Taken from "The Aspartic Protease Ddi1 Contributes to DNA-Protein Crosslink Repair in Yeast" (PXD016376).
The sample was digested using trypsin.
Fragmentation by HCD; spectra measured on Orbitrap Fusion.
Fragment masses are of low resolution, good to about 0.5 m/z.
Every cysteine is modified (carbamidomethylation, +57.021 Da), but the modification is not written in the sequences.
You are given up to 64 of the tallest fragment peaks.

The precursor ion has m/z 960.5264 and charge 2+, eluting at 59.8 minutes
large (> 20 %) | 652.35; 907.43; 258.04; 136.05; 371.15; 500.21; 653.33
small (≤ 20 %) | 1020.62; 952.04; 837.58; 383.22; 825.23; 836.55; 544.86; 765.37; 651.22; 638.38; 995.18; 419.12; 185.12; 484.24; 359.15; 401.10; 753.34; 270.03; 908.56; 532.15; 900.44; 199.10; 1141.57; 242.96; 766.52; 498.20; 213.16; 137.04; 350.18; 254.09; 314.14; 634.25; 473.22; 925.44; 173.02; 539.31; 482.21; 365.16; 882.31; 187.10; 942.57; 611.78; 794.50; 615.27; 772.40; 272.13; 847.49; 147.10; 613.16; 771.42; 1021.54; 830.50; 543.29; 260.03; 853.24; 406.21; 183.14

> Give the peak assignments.
270.03 y(2) +DK(+8.01), 383.22 y(3) +I, 484.24 y(4) +T, 652.35 y(6) +PA, 765.37 y(7) +I, 836.55 y(8) +A, 907.43 y(9) +A, 1020.62 y(10) +I, 242.96 b(2) +IE, 371.15 b(3) +Q, 500.21 b(4) +E, 613.16 b(5) +L, 771.42 b(7) +GT, 900.44 b(8) +E, 365.16 y(3)-H2O, 830.50 y(16)-H2O^2, 482.21 b(4)-H2O, 753.34 b(7)-H2O, 882.31 b(8)-H2O, 908.56 y(9) iso1, 1021.54 y(10) iso1

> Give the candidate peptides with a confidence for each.
#1 IEQELGTEIAAIPATIDK(+8.01) - 99%

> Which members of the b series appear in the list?
b2, b3, b4, b5, b7 and b8.

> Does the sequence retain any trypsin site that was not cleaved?
There are none.

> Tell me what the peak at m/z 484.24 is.
Peak m/z 484.24 -> y(4): the last 4 residues (TIDK), charge 1+.

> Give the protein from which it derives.
ATP-dependent RNA helicase DHH1 (DHH1, P39517), residues 398 to 415.